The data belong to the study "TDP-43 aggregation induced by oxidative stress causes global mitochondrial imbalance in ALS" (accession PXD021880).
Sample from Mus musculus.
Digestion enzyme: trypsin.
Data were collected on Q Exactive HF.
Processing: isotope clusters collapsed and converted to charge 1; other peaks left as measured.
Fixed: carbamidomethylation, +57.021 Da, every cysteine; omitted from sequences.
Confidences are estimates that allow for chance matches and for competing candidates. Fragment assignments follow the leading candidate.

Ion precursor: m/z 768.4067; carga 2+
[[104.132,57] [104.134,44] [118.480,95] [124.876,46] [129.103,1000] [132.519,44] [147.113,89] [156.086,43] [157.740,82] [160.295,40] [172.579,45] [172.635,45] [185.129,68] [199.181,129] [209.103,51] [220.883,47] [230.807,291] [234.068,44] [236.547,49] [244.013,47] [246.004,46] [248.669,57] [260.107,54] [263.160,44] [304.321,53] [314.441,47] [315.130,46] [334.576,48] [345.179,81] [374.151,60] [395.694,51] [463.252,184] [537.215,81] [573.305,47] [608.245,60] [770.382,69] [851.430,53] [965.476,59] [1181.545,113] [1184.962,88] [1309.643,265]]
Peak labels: 147.113 is y1 | 463.252 is y4 | 851.430 is y8 | 965.476 is y9 | 1181.545 is y11 | 1309.643 is y12 | 129.103 is y1-H2O | 345.179 is y3-NH3 | 199.181 is a2
Possible identities: {"LLKTDNGPAYTSQK": 0.90}
Modifications: none
Calculated monoisotopic mass: 1534.7991 Da
Error: -0.2 ppm
Share of listed intensity explained: 50%
Backbone bonds with an ion: 6 of 13
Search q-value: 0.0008
Observed mass: 1534.799 Da
Stretches of unproven order: T4-D5, G7-Y10, T11-Q13